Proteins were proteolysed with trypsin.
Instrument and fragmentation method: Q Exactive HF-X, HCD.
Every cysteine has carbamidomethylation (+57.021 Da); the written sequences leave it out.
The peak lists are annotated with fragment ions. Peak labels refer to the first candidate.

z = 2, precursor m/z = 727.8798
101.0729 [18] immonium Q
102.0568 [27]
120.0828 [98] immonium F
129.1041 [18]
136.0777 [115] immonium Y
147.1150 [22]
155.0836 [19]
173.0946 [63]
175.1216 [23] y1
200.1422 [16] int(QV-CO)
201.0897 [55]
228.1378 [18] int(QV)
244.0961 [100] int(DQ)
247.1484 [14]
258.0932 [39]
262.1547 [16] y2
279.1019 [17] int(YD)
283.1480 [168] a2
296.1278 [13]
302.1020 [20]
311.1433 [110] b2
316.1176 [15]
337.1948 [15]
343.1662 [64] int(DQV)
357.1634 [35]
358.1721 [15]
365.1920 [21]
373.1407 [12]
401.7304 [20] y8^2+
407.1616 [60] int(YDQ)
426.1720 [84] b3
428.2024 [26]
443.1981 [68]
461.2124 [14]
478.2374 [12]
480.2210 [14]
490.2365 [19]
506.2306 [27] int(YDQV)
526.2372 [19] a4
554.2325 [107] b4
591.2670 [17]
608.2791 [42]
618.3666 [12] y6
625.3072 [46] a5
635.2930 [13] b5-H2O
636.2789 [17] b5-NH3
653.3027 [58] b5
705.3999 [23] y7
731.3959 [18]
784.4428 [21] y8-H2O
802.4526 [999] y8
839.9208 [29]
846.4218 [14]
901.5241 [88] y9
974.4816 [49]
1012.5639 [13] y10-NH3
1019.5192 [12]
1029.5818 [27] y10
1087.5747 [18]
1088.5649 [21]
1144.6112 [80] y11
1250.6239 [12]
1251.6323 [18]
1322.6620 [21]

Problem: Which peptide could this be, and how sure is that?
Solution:
  FYDQVPSGSIVSR (confidence 99%)
Looks chimeric with: AEDGEPCVAYIGADGAGHYVK (3+, m/z 727.01): 147.1150 is y1, 201.0897 is b2, 316.1176 is b3, 373.1407 is b4, 731.3959 is y7, 846.4218 is y8, 974.4816 is y10, 1087.5747 is y11